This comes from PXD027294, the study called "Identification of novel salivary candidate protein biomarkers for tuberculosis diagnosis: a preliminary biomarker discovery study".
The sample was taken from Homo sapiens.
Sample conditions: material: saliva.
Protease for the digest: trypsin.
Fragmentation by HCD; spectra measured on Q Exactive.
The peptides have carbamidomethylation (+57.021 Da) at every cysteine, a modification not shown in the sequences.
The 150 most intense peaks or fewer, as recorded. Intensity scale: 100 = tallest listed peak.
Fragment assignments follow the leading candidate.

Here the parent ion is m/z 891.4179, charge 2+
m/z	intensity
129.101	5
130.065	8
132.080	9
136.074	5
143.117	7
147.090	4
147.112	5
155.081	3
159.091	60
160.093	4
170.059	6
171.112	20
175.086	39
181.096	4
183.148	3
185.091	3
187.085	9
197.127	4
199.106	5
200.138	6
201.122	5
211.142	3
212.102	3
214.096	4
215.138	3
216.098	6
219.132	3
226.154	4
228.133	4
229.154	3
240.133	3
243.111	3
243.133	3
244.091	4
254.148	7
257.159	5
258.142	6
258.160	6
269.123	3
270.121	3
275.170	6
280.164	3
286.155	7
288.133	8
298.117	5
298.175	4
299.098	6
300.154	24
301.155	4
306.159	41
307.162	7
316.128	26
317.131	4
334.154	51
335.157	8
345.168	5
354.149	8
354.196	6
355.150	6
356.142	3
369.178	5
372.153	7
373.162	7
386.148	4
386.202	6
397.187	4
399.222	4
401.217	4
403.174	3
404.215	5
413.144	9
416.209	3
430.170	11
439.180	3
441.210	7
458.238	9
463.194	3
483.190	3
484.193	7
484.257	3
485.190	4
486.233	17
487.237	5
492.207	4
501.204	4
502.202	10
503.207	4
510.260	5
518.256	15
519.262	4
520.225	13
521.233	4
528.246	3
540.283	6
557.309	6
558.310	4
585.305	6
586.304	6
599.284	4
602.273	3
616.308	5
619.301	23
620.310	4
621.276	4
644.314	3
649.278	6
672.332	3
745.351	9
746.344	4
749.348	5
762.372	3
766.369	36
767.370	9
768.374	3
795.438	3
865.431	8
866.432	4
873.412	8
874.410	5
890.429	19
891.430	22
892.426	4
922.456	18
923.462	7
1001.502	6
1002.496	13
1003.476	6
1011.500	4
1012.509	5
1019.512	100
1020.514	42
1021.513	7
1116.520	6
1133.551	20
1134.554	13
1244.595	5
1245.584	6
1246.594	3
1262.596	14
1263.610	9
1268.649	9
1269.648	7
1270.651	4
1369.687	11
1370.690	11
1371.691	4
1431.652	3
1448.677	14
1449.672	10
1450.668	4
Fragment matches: 147.11 -> y_1 +K | 275.17 -> y_2 +Q | 404.22 -> y_3 +E | 518.26 -> y_4 +N | 619.30 -> y_5 +T | 766.37 -> y_6 +F | 865.43 -> y_7 +V | 922.46 -> y_8 +G | 1019.51 -> y_9 +P | 510.26 -> y_9++ | 1133.55 -> y_10 +N | 1262.60 -> y_11 +E | 1448.68 -> y_12 +W | 334.15 -> b_2 +FW | 520.23 -> b_3 +W | 649.28 -> b_4 +E | 129.10 -> y_1-H2O | 257.16 -> y_2-H2O | 258.14 -> y_2-NH3 | 386.20 -> y_3-H2O | 602.27 -> y_5-NH3 | 749.35 -> y_6-NH3 | 1001.50 -> y_9-H2O | 1002.50 -> y_9-NH3 | 1116.52 -> y_10-NH3 | 1244.60 -> y_11-H2O | 1245.58 -> y_11-NH3 | 1431.65 -> y_12-NH3 | 306.16 -> a_2 | 621.28 -> a_4 | 155.08 -> internal PG | 212.10 -> internal NP | 216.10 -> internal TN | 244.09 -> internal EN | 254.15 -> internal PGV | 269.12 -> internal NPG | 288.13 -> internal WE-CO | 298.12 -> internal WE-H2O | 316.13 -> internal WE | 345.17 -> internal WW-CO | 372.15 -> internal NEQ | 373.16 -> internal WW | 401.22 -> internal PGVF | 430.17 -> internal WEN | 492.21 -> internal FTNE | 616.31 -> internal PGVFTN | 159.09 -> Imm-W | 160.09 -> Imm-W M+1 | 307.16 -> a_2 M+1 | 317.13 -> internal WE M+1 | 335.16 -> b_2 M+1 | 519.26 -> y_4 M+1 | 521.23 -> b_3 M+1 | 767.37 -> y_6 M+1 | 768.37 -> y_6 M+2 | 866.43 -> y_7 M+1 | 923.46 -> y_8 M+1 | 1020.51 -> y_9 M+1 | 1021.51 -> y_9 M+2 | 1134.55 -> y_10 M+1 | 1246.59 -> y_11-NH3 M+1 | 1263.61 -> y_11 M+1 | 1449.67 -> y_12 M+1 | 1450.67 -> y_12 M+2
Top hit: FWWENPGVFTNEQK [0.99]
PTMs: none | Protein's organism: Homo sapiens | Measured neutral mass: 1780.821 Da | Order not fixed by the main ion series: F1-W2